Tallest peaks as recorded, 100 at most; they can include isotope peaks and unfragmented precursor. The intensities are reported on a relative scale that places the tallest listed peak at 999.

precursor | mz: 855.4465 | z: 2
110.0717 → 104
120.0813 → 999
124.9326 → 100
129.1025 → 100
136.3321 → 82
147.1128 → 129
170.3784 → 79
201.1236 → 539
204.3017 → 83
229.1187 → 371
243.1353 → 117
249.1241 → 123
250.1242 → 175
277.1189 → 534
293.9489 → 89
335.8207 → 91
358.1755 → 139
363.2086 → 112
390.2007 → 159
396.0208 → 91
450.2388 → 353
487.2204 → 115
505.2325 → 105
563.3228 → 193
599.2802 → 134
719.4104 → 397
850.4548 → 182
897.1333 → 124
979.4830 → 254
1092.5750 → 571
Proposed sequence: EVFELLEMGVLSLCK
Probability: 99%
Mods: none
Monoisotopic mass: 1708.8780 Da
Error: +0.3 ppm
Bond coverage: 11 of 14
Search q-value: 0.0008
Species: Homo sapiens
Neutral mass: 1708.878 Da
Marked peaks:
147.1128 y(1)
250.1242 y(2)
363.2086 y(3)
450.2388 y(4)
563.3228 y(5)
719.4104 y(7)
850.4548 y(8)
979.4830 y(9)
1092.5750 y(10)
229.1187 b(2)
505.2325 b(4)
129.1025 y(1)-18
358.1755 b(3)-18
487.2204 b(4)-18
201.1236 a(2)
243.1353 internal EL
249.1241 internal FE-28
277.1189 internal FE
390.2007 internal FEL
120.0813 Imm-F

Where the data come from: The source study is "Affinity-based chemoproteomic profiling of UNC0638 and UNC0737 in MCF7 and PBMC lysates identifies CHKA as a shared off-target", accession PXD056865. The sample originates from Homo sapiens. Affinity-based chemoproteomics was used to find protein targets of the G9a/GLP inhibitor UNC0638 and its inactive control UNC0737. A biotinylated UNC0638 analogue on streptavidin beads enriched binders from MCF7 or PBMC lysates pre-incubated with DMSO, UNC0638 or UNC0737 as competitors. Sample details: strain: MCF7; material: whole cell lysate; extract: affinity pull-down on immobilised UNC0965 (biotinylated UNC0638). The proteins were cleaved with trypsin. Note that the instrument was Q Exactive. Processing: isotope clusters collapsed and converted to charge 1; other peaks left as measured.